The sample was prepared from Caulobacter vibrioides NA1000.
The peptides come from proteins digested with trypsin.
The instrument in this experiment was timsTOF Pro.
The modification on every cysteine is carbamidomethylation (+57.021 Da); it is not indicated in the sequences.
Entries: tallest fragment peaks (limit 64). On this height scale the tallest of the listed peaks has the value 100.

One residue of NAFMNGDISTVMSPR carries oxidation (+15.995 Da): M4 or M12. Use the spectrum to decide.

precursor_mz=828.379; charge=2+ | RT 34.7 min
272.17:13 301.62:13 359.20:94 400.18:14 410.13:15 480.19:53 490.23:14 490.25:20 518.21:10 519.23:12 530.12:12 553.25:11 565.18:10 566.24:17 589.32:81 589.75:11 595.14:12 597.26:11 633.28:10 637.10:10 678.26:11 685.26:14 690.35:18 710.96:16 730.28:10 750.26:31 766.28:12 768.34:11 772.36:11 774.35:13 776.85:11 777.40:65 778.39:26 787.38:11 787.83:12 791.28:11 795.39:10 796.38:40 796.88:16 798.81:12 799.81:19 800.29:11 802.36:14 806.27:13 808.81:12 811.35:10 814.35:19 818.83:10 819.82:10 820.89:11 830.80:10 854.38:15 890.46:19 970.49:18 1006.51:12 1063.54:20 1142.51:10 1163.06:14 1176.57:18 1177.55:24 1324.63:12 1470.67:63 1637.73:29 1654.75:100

A modification at M4 accounts for b4 at 480.19, y5 at 589.32 and y7 at 777.40, whereas one at M12 does not. NAFM(ox)NGDISTVMSPR, with M4 as the site.

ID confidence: confident, 99%
Interpreted peaks: 272.17 is y2 +PR, 359.20 is y3 +S, 490.25 is y4 +M, 589.32 is y5 +V, 690.35 is y6 +T, 777.40 is y7 +S, 890.46 is y8 +I, 1176.57 is y11 +NGD, 1470.67 is y13 +FM(ox), 480.19 is b4, 766.28 is b7 +NGD